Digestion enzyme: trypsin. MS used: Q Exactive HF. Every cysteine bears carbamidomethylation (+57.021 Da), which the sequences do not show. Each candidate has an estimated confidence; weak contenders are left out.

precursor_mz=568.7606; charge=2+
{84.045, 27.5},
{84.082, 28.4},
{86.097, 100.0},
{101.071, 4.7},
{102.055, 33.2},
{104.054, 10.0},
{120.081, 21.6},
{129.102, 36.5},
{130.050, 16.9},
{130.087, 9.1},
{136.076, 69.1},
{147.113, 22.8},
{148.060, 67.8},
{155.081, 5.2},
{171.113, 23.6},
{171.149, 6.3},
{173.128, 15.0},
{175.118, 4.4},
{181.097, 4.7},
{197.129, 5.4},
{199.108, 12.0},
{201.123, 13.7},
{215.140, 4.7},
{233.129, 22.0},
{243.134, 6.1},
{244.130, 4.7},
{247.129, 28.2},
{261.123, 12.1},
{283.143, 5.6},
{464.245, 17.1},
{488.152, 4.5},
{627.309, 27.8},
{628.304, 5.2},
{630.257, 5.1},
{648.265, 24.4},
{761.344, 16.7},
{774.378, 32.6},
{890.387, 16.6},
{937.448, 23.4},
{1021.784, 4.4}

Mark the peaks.
148.06 y1 +E | 247.13 y2 +V | 244.13 b2 +KD | 648.27 b6 | 761.34 b7 +I | 890.39 b8 +E | 130.05 y1-H2O | 630.26 b6-H2O | 84.05 imm(E-H2O) | 84.08 imm(K-NH3) | 86.10 imm(L/I) | 102.06 imm(E) | 104.05 imm(M)

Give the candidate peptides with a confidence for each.
KDDASMIEVE
Posterior probability: 99%

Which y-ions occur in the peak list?
y1 and y2.

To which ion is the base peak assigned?
The peak at m/z 86.097 is assigned to imm(L/I), which represents the immonium ion of leucine or isoleucine.

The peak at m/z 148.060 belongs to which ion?
m/z 148.060 is due to y1, that is, the last residue (E), charge 1+.

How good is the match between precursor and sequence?
-0.1 ppm, based on a calculated m/z of 568.7606.